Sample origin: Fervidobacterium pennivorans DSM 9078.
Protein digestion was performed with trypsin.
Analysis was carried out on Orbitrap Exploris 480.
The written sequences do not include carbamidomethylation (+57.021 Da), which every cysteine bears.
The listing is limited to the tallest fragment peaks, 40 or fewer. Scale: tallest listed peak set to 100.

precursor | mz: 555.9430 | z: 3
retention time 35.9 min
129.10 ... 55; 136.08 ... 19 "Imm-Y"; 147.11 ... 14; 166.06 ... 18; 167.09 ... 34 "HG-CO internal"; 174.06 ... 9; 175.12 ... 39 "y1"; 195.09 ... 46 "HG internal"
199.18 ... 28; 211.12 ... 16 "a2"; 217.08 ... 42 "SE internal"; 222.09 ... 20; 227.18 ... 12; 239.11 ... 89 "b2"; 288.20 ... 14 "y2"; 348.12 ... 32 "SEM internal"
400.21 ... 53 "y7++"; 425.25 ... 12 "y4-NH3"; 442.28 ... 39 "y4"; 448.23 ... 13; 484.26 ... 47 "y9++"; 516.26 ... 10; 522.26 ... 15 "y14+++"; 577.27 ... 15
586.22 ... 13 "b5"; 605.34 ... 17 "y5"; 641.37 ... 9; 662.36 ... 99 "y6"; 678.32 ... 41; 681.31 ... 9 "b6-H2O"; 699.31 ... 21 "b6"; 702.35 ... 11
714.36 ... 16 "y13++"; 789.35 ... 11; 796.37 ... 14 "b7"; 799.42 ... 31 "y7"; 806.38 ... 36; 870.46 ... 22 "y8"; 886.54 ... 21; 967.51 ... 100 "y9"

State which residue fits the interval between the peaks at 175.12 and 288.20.
Here the gap is 113.08, a match for leucine or isoleucine (L/I) with its residue mass of 113.08.

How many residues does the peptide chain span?
15 residues long.

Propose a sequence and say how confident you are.
THSEMLPAHGYPGLR - 0.99